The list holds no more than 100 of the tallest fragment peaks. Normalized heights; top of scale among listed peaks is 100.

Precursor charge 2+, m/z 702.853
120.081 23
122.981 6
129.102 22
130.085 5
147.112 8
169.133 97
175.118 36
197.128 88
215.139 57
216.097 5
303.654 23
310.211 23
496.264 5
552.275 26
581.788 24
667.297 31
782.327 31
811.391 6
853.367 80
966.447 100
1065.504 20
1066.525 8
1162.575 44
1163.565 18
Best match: EIPVIADDYVDR (99%)
PTMs: none
Formula: C62H97N15O22
Theoretical neutral mass: 1403.6933 Da
Backbone bonds with an ion: 7 of 11
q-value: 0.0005
Order not shown by the fragments: E1-I2, P3-V4, Y9-D11
Peak identities:
y1+	175.118
y4+	552.275
y5+	667.297
y6+	782.327
y7+	853.367
y8+	966.447
y10+	1162.575
y10++	581.788
a2+	215.139
internal PV-CO	169.133
internal PV	197.128
internal IPV	310.211

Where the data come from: Sample: Burkholderia sp. H5.7(2011). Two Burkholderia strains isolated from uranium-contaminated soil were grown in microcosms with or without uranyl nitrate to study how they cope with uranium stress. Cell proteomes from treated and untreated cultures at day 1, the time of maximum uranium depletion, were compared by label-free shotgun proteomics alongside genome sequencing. The sample: strain: SRS-46; genome: SAMN08567954; material: cells; treatment: uranyl nitrate; dose: 1000 µM uranium; time: 1 day; medium: 4 M medium with 0.04% yeast extract. The proteins underwent trypsin digestion. Recorded on Q Exactive.